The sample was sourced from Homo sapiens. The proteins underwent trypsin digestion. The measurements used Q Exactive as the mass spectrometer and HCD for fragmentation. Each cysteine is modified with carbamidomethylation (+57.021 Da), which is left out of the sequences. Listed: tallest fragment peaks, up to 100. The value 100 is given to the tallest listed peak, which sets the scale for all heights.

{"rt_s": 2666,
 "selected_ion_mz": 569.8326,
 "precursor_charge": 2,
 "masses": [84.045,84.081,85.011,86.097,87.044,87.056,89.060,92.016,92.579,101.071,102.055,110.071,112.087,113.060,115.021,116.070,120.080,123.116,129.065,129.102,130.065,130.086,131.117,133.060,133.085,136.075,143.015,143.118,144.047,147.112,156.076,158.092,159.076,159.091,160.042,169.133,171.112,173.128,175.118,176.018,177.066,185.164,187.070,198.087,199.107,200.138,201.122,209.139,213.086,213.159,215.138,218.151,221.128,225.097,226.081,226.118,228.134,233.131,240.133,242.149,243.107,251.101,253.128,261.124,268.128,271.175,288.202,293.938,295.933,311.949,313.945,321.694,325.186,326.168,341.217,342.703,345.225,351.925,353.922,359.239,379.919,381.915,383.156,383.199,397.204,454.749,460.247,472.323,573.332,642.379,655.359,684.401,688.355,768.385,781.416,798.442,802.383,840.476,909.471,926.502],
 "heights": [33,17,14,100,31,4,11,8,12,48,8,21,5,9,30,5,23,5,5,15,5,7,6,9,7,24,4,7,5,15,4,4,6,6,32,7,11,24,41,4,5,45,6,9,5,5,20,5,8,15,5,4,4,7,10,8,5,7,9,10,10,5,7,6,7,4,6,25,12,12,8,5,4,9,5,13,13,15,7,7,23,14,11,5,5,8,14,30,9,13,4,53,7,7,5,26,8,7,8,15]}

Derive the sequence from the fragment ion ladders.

The uncharged mass of the precursor at m/z 569.8326 (2+) is 1137.651 Da.

Reading from the C-terminal end, the y series starts at water plus a proton (19.018):
y1 175.118: +156.100 = R
y2 288.202: +113.084 = L/I
y3 359.239: +71.037 = A
y4 472.323: +113.084 = L/I
y6 684.401: +212.078 = possibly D + P (order not shown)
y7 798.442: +114.041 = N
y8 926.502: +128.060 = Q
Gap from the last y ion to MH+: 212.16 = possibly L/I + V (order not shown)

In the b series, reading runs from the N-terminus and begins at a proton (1.007):
b2 213.159: +212.152 = possibly L/I + V (order not shown)
b3 341.217: +128.058 = Q

Putting the steps together: (212.152 Da)QN(212.078 Da)LALR. This is not a full sequence. Each L may be isoleucine.

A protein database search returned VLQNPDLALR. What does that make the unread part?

212.152 = VL (calculated 212.152)
212.078 = PD (calculated 212.080)
Peptide mass: 1137.651 Da (calculated).

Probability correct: 99%
Peak labels:
84.045 → imm. Q-NH3
86.097 → imm. L/I
87.056 → imm. N
101.071 → imm. Q
112.087 → imm. R-NH3
158.092 → y1-NH3
175.118 → y1
185.164 → a2
213.159 → b2
271.175 → y2-NH3
288.202 → y2
326.168 → int. PDL
341.217 → b3
342.703 → y6++
359.239 → y3
397.204 → int. PDLA
454.749 → y8-H2O++
472.323 → y4
684.401 → y6
781.416 → y7-NH3
798.442 → y7
909.471 → y8-NH3
926.502 → y8